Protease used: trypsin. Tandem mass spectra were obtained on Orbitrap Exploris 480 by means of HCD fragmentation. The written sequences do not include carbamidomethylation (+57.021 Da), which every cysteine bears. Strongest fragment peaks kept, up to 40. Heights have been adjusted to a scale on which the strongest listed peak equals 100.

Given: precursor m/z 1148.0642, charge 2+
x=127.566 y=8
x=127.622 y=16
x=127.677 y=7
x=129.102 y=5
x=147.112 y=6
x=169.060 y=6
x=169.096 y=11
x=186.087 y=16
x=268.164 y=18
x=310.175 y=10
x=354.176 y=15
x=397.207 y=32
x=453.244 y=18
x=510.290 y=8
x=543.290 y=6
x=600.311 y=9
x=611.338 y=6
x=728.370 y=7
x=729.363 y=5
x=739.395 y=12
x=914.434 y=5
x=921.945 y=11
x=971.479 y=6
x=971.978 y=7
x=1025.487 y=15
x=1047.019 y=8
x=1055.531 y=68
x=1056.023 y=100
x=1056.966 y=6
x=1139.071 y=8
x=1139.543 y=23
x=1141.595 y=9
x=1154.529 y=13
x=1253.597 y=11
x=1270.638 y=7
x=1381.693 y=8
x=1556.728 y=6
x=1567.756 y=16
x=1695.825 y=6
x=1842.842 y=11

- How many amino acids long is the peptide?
  It has 21 residues.

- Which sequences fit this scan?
  GQPAVFQGEKVEGNDQTISYK (0.99)

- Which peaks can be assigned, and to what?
  y19++ = 1055.531; y3 = 397.207; p-NH3++ = 1139.543; b5 = 453.244; PAV internal = 268.164; b2 = 186.087; y14 = 1567.756; y9 = 1025.487; b4 = 354.176; y10 = 1154.529; y6 = 739.395; PA internal = 169.096; y16++ = 921.945; y11 = 1253.597; y2 = 310.175; b11 = 1141.595; b6 = 600.311; y12 = 1381.693; y4 = 510.290; b12 = 1270.638; y17++ isotope = 971.978; b7 = 728.370; y1 = 147.112; y5 = 611.338; PAVFQ internal = 543.290; b2-NH3 = 169.060; b15 = 1556.728; y15 = 1695.825; y17++ = 971.479; y1-H2O = 129.102; b9 = 914.434